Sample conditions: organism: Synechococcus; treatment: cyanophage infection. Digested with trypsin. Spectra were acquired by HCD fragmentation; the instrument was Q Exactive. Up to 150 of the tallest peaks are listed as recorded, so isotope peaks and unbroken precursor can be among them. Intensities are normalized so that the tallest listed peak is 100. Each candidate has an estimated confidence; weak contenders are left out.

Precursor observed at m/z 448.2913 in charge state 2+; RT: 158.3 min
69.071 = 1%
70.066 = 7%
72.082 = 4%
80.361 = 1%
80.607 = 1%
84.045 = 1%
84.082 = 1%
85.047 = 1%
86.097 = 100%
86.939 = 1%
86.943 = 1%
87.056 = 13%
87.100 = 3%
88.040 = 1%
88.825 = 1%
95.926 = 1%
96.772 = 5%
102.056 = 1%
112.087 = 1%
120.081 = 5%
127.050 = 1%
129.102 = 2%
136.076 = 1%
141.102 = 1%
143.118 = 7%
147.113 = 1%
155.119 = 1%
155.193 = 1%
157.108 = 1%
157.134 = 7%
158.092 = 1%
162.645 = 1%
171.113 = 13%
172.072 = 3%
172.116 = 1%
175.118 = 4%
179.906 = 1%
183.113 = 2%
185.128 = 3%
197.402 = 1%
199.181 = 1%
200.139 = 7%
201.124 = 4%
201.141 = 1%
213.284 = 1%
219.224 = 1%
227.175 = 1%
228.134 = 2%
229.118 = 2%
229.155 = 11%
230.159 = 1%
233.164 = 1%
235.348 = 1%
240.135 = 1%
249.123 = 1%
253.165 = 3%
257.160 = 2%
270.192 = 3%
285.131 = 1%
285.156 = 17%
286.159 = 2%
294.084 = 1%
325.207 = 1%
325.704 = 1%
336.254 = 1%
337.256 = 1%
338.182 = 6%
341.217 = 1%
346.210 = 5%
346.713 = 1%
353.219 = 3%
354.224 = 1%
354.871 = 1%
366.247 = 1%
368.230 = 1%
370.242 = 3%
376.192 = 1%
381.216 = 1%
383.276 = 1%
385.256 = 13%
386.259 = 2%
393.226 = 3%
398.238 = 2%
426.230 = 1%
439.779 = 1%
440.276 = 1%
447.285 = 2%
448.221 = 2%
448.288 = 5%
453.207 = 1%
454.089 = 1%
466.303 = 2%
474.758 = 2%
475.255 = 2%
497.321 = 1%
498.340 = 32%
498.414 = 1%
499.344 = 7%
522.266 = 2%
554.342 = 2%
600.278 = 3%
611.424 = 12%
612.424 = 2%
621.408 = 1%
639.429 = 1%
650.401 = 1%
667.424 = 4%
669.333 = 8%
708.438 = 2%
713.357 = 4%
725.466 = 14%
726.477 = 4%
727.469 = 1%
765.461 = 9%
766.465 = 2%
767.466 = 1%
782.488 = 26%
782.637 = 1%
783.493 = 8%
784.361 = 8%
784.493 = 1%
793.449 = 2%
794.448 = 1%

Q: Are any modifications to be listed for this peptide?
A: No, there is none to report.

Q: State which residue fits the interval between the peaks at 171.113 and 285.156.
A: Here the gap is 114.043, a match for asparagine (N) with its residue mass of 114.043.

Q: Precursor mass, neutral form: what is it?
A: 894.568 Da. Working: subtract the proton mass 1.00728 from the m/z, then multiply by 2.

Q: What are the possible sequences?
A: {"LGNLLRPL": 0.99}

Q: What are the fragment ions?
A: 229.155 y2 +PL, 385.256 y3 +R, 498.340 y4 +L, 611.424 y5 +L, 725.466 y6 +N, 782.488 y7 +G, 171.113 b2 +LG, 285.156 b3 +N, 398.238 b4 +L, 667.424 b6 +LR, 368.230 y3-17, 708.438 y6-17, 765.461 y7-17, 381.216 b4-17, 650.401 b6-17, 325.207 b6-18(2+), 325.704 b6-17(2+), 143.118 a2, 257.160 a3, 370.242 a4, 639.429 a6, 439.779 precursor-17(2+), 448.288 precursor(2+), 172.072 internal GN, 199.181 internal LL-28, 200.139 internal NL-28, 227.175 internal LL, 228.134 internal NL, 270.192 internal LR, 341.217 internal NLL, 383.276 internal LLR, 497.321 internal NLLR, 70.066 imm(P), 86.097 imm(L/I), 87.056 imm(N), 112.087 imm(R-17), 172.116 b2 isotope, 201.141 internal NL-28 isotope, 230.159 y2 isotope, 286.159 b3 isotope, 386.259 y3 isotope, 499.344 y4 isotope, 612.424 y5 isotope, 766.465 y7-17 isotope, 767.466 y7-17 2nd isotope, 783.493 y7 isotope, 784.493 y7 2nd isotope

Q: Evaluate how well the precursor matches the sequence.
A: The theoretical m/z is 448.2898, which gives an error of +3.3 ppm.

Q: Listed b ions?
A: b2, b3, b4 and b6.

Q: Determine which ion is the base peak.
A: Assignment for m/z 86.097: imm(L/I), i.e. the immonium ion of leucine or isoleucine.

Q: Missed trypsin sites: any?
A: No missed sites.